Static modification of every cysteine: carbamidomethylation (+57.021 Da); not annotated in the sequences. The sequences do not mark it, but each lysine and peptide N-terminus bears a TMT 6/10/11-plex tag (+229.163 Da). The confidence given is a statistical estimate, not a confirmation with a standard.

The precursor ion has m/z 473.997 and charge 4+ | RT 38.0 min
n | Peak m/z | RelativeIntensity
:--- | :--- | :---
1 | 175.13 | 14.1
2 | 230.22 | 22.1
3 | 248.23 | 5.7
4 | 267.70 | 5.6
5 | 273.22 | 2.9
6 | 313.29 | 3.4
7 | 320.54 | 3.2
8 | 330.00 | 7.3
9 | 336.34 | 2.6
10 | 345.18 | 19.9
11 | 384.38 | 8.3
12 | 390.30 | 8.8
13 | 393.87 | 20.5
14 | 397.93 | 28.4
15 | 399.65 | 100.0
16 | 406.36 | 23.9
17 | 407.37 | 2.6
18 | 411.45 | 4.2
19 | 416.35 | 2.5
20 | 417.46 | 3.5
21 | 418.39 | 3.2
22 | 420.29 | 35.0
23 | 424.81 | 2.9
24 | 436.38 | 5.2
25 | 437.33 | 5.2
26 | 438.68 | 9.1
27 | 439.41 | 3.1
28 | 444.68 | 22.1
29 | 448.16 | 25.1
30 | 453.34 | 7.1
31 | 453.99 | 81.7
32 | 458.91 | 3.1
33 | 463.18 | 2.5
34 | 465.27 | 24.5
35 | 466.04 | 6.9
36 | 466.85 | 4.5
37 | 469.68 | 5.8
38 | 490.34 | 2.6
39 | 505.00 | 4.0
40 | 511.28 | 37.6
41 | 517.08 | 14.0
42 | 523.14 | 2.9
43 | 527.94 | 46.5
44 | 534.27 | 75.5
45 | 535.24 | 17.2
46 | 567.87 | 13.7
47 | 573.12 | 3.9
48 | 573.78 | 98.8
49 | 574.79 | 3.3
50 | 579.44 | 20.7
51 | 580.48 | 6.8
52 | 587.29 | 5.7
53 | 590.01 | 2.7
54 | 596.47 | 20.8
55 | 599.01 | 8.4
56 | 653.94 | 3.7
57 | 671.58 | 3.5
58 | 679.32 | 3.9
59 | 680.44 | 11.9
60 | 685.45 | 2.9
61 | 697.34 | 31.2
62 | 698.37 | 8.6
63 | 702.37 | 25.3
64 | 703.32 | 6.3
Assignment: DQNDHKYPFDR
Estimated probability: 99%
Also possible: nothing close
Chemical formula: C78[13C]8H127N21[15N]2O25 | Calculated mass: 1891.9583 Da | Intensity explained: 63% | Bond coverage: 8 of 10 | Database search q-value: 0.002 | From protein: WASH complex subunit 4 (WASHC4, Q2M389) | Position in protein: 878-888 | Precursor neutral mass: 1891.959 Da | Order taken from the database: Q2-N3, F9-D10
Matched peaks:
399.65 b6(3+)
573.78 b10(3+)
453.99 b7(3+)
534.27 y4
527.94 y6(2+)
420.29 b5(2+)
697.34 y5
397.93 y7(3+)
702.37 b4
596.47 y7(2+)
345.18 b1
535.24 y4 iso1
175.13 y1
680.44 b7(2+)
698.37 y5 iso1
599.01 b6(2+)
703.32 b4 iso1
587.29 b3
437.33 y3
653.94 y8(2+)

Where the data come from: Species sampled: Homo sapiens. Experimental condition: fraction: 17. Digested with trypsin. Instrument used: Orbitrap Fusion Lumos. Fragmentation used: CID. Low-resolution MS/MS; allow 0.5 m/z on fragment masses.